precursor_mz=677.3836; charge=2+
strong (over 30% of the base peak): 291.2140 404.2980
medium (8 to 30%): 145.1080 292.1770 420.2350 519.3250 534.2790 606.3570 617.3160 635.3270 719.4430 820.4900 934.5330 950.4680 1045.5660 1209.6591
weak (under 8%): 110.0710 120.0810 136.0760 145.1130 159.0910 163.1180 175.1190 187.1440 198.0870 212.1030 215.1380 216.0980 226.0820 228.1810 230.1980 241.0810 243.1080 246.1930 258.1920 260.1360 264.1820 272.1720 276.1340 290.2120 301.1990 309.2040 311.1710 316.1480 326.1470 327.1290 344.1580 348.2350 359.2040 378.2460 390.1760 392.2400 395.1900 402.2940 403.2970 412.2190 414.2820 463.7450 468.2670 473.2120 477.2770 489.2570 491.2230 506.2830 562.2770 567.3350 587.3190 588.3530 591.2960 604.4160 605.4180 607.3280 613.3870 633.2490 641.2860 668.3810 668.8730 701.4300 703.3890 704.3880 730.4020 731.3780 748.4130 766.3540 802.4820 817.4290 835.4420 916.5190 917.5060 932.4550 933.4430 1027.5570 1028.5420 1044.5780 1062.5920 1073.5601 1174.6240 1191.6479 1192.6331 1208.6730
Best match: [iTRAQ4plex]-FQNTLSDLK[iTRAQ4plex]
Estimated probability: 0.99
Mods: an iTRAQ 4-plex tag on the N-terminus and an iTRAQ 4-plex tag on K9 | Calculated monoisotopic mass: 1352.7544 Da | Bonds covered: 8 of 8 | Peptide ends: one end was not made by the enzyme | Stretches of unproven order: none
Marked peaks: 404.2980 y2; 291.2140 y1; 145.1080 whole tag; 606.3570 y4; 292.1770 b1; 534.2790 b3; 617.3160 b4-H2O; 519.3250 y3; 934.5330 y7; 719.4430 y5; 950.4680 b7; 820.4900 y6; 635.3270 b4; 420.2350 b2; 1045.5660 y8-NH3; 264.1820 a1; 1062.5920 y8; 668.8730 parent-NH3^2; 748.4130 b5; 933.4430 b7-NH3; 506.2830 a3; 730.4020 b5-H2O; 917.5060 y7-NH3; 392.2400 a2; 216.0980 int. NT; 120.0810 imm. F; 1044.5780 y8-H2O; 932.4550 b7-H2O; 326.1470 int. QNT-H2O; 198.0870 int. NT-H2O; 802.4820 y6-H2O; 668.3810 parent-H2O^2; 916.5190 y7-H2O; 817.4290 b6-H2O; 607.3280 a4; 243.1080 int. QN; 215.1380 int. TL; 316.1480 int. LSD; 701.4300 y5-H2O; 835.4420 b6; 731.3780 b5-NH3; 187.1440 int. TL-CO; 344.1580 int. QNT

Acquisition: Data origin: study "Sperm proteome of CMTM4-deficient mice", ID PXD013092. The sample was obtained from Mus musculus. Sample details: material: sperm; itraq mix: Cmtm4 knockout and wild type. Protease: trypsin. Instrument | Q Exactive.